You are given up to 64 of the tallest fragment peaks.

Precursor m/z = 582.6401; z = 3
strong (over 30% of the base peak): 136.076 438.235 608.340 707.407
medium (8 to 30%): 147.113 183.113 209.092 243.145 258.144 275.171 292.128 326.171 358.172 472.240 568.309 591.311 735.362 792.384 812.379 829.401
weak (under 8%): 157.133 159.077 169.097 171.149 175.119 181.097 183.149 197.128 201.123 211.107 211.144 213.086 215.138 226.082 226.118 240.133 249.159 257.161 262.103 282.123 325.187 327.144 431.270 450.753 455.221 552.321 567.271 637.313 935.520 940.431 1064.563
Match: NKDPLNET[+27.9949]VVGLYQK
Posterior probability: 0.90
PTMs: formylation on T8
Chemical formula: C77H124N20O26
Residues whose order the peaks leave open: N1-K2, G11-L12
Explained peaks:
- 147.11: y1
- 275.17: y2
- 438.24: y3
- 608.34: y5
- 707.41: y6
- 935.52: y8
- 1064.56: y9
- 243.15: b2
- 358.17: b3
- 455.22: b4
- 568.31: b5
- 940.43: b8
- 257.16: y2-H2O
- 258.14: y2-NH3
- 211.11: y3-NH3(2+)
- 591.31: y5-NH3
- 226.12: b2-NH3
- 183.15: int PL-CO
- 211.14: int PL
- 213.09: int DP
- 292.13: int YQ
- 325.19: int PLN
- 326.17: int DPL
- 136.08: imm. Y

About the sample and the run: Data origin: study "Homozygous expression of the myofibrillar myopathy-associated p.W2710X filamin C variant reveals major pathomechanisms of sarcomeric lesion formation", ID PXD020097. Species: Mus musculus. Recorded for this sample: material: soleus muscle fiber sarcoplasm, laser-microdissected; extract: tryptic digest. Digestion enzyme: trypsin. Measured on Q Exactive.